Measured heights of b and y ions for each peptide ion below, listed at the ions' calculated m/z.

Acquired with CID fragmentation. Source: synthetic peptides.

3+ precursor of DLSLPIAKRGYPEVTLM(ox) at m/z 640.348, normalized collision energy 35
229.118 3 b2
279.137 4 y2
316.150 2 b3
380.185 3 y3
429.234 1 b4
479.253 1 y4
526.287 1 b5
526.317 1 b10^2
541.271 1 y9^2
605.318 1 y10^2
607.848 1 b11^2
608.296 2 y5
640.837 1 y11^2
656.375 1 b12^2
705.349 1 y6
710.408 1 b7
720.896 2 b13^2
745.905 18 y13^2
770.430 16 b14^2
802.447 5 y14^2
820.954 22 b15^2
845.963 43 y15^2
868.412 22 y7
877.496 100 b16^2
902.505 1 y16^2
925.434 1 y8
994.604 1 b9
1051.626 1 b10
1081.535 1 y9
1214.689 1 b11
1311.742 1 b12
1440.785 1 b13
1490.804 1 y13

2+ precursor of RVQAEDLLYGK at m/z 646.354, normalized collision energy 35
204.134 18 y2
256.177 1 b2
292.661 1 b5^2
297.186 1 y5^2
350.175 1 b6^2
367.198 57 y3
384.235 3 b3
406.717 2 b7^2
419.221 1 y7^2
455.272 2 b4
463.259 2 b8^2
480.282 10 y4
544.790 1 b9^2
568.303 1 y10^2
573.301 1 b10^2
584.315 12 b5
593.366 53 y5
699.342 82 b6
708.393 7 y6
812.426 35 b7
837.435 1 y7
908.472 6 y8
925.510 100 b8
1036.531 1 y9
1088.573 59 b9
1135.599 3 y10
1145.595 20 b10

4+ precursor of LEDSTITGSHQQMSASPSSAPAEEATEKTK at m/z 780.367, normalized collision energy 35
226.466 1 y6^3
243.134 5 b2
248.160 1 y2
253.153 1 y4^2
312.494 1 y8^3
336.173 1 y9^3
339.195 1 y6^2
358.161 6 b3
368.524 1 y10^3
376.255 1 y3
392.203 1 y11^3
403.716 1 y7^2
445.193 2 b4
450.225 1 y13^3
468.238 1 y8^2
482.575 2 y14^3
503.756 1 y9^2
505.298 1 y4
511.586 3 y15^3
521.246 1 b10^2
535.265 1 y16^3
546.241 4 b5
552.283 6 y10^2
564.276 1 y17^3
585.275 1 b11^2
587.801 1 y11^2
606.346 2 y5
607.956 1 y18^3
631.317 4 y12^2
649.305 9 b12^2
650.642 1 y19^3
659.325 7 b6
674.833 1 y13^2
677.383 2 y6
693.328 2 y20^3
714.825 6 b13^2
723.360 30 y14^2
758.341 3 b14^2
760.372 3 b7
768.025 7 y22^3
793.859 1 b15^2
802.394 12 y16^2
806.425 2 y7
817.394 1 b8
820.715 100 y24^3
837.375 5 b16^2
845.910 31 y17^2
858.410 67 y25^3
885.902 3 b17^2
904.426 1 b9
911.430 22 y18^2
929.418 1 b18^2
935.468 1 y8
957.770 1 b28^3
972.934 1 b19^2
975.460 4 y19^2
991.452 1 b29^3
1006.505 2 y9
1008.452 1 b20^2
1039.489 2 y20^2
1041.485 2 b10
1056.979 1 b21^2
1092.497 1 b22^2
1103.558 12 y10
1108.018 1 y21^2
1157.019 1 b23^2
1169.543 1 b11
1174.595 1 y11
1180.045 1 y23^2
1221.540 1 b24^2
1230.569 2 y24^2
1261.627 1 y12
1287.111 1 y25^2
1297.602 1 b12
1307.582 1 b26^2
1348.659 1 y13
1381.151 1 y27^2
1428.642 1 b13
1436.151 1 b28^2
1445.712 1 y14
1486.675 1 b29^2
1503.186 1 y29^2
1515.674 1 b14
1532.744 1 y15
1586.712 1 b15
1603.781 1 y16
1673.744 1 b16
1690.813 1 y17
1821.854 1 y18

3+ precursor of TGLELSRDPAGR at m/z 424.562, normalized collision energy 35
152.092 1 y3^2
159.076 18 b2
175.119 1 y1
200.619 1 y4^2
232.140 2 y2
258.132 1 y5^2
272.160 19 b3
303.178 4 y3
336.183 1 y6^2
379.699 61 y7^2
400.230 48 y4
401.203 25 b4
436.241 61 y8^2
436.727 72 b8^2
485.254 1 b9^2
500.762 6 y9^2
514.287 6 b5
515.257 11 y5
520.772 1 b10^2
549.283 1 b11^2
557.304 100 y10^2
585.815 52 y11^2
601.319 14 b6
671.358 1 y6
757.420 1 b7
758.390 1 y7
872.447 3 b8
969.500 1 b9

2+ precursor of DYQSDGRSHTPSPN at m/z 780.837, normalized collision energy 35
230.114 12 y2
279.098 2 b2
317.146 4 y3
370.172 1 y7^2
407.156 3 b3
414.198 21 y4
448.223 1 y8^2
455.188 2 b8^2
494.188 3 b4
515.246 16 y5
523.718 3 b9^2
534.247 2 y10^2
574.242 4 b10^2
577.763 2 y11^2
609.215 6 b5
622.768 2 b11^2
641.792 6 y12^2
652.305 7 y6
666.237 23 b6
666.284 23 b12^2
714.811 85 b13^2
723.324 100 y13^2
739.337 30 y7
822.338 10 b7
895.438 4 y8
909.370 7 b8
952.460 29 y9
1046.429 25 b9
1067.486 6 y10
1147.476 65 b10
1154.518 9 y11
1244.529 2 b11
1282.577 1 y12
1331.561 9 b12
1445.640 1 y13

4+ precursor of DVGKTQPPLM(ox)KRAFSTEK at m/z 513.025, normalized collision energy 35
147.113 1 y1
189.105 1 y3^2
200.613 1 b4^2
215.103 3 b2
251.137 1 b5^2
272.124 1 b3
276.155 1 y2
280.152 1 y7^3
306.155 1 y5^2
315.166 1 b6^2
322.850 1 y8^3
363.693 1 b7^2
377.203 1 y3
400.219 1 b4
404.553 1 b11^3
412.219 1 b8^2
419.725 1 y7^2
441.908 1 y11^3
456.587 1 b12^3
468.761 2 b9^2
474.259 9 y12^3
480.266 1 b13^3
483.772 1 y8^2
501.267 3 b5
516.945 1 y13^3
529.289 1 b14^3
550.628 2 y14^3
557.290 1 y9^2
558.299 1 b15^3
591.982 1 b16^3
593.326 1 y15^3
606.326 3 b11^2
611.304 2 y5
612.333 100 y16^3
613.832 5 y10^2
629.325 3 b6
634.996 2 b17^3
662.358 7 y11^2
682.341 1 y6
710.884 13 y12^2
719.895 1 b13^2
726.378 1 b7
774.914 1 y13^2
793.430 1 b14^2
825.438 4 y14^2
836.946 1 b15^2
887.469 1 b16^2
889.485 1 y15^2
966.537 1 y8
967.530 1 y17^2
1083.550 1 b10

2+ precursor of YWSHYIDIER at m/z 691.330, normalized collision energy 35
304.162 4 y2
323.182 3 y5^2
350.150 16 b2
369.156 1 b5^2
404.714 1 y6^2
417.246 44 y3
437.182 6 b3
473.243 26 y7^2
483.211 3 b7^2
516.759 65 y8^2
532.273 20 y4
574.241 11 b4
609.799 19 y9^2
645.357 52 y5
737.304 23 b5
808.420 72 y6
850.388 13 b6
945.479 34 y7
965.415 41 b7
1032.511 100 y8
1078.499 4 b8
1207.542 14 b9
1218.590 1 y9